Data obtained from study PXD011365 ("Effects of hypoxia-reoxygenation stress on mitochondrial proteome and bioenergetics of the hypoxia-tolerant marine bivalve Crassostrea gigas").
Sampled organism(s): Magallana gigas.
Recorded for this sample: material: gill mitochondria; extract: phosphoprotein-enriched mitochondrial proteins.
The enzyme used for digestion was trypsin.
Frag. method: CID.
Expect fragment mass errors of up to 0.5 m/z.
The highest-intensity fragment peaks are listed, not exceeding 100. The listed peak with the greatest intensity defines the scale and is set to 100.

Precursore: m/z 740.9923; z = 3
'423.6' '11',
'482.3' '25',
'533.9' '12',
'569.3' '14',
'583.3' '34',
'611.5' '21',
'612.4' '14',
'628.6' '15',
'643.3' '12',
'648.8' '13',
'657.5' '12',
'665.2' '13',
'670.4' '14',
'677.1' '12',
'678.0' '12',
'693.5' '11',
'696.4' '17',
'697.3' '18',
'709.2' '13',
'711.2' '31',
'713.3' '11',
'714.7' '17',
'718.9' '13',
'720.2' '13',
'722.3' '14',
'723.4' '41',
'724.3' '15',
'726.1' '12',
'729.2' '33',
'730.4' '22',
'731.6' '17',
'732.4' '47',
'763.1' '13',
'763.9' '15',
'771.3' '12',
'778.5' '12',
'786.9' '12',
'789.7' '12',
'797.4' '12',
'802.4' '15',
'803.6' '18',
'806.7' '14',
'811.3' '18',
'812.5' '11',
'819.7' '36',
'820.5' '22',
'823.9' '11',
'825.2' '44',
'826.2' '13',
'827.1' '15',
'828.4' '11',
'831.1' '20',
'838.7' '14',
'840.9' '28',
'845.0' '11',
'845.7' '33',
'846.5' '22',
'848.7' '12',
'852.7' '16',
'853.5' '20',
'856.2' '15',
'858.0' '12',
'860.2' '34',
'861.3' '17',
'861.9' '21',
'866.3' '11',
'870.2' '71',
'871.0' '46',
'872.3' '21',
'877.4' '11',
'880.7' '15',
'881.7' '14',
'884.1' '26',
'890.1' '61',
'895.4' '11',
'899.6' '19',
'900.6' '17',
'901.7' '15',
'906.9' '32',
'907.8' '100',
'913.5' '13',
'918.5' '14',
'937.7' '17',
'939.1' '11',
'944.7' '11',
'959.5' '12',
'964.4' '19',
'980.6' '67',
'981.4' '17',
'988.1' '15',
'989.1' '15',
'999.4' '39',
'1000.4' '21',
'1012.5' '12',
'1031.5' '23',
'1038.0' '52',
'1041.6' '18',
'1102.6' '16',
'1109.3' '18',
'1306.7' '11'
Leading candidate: QMFEELESDLC[+71.0371]EITGYDK
Reliability: strong, 90%
Elemental formula: C95H145N21O36S2; Monoisotopic mass: 2219.9603 Da; From protein: glycine dehydrogenase (aminomethyl-transferring) (CGI_10021361, K1RG52); Location: 610-627; Taxon: Magallana gigas; Precursor neutral mass: 2219.955 Da
Fragment matches: 482.3 = y4 | 583.3 = y5 | 665.2 = b5 | 696.4 = y6 | 722.3 = y12²⁺ | 819.7 = b13²⁺ | 825.2 = y7 | 826.2 = y7 iso1 | 870.2 = b14²⁺ | 890.1 = b15-H2O²⁺ | 907.8 = y15²⁺ | 980.6 = b16²⁺ | 999.4 = y8 | 1000.4 = y8 iso1 | 1038.0 = b17²⁺ | 1109.3 = b9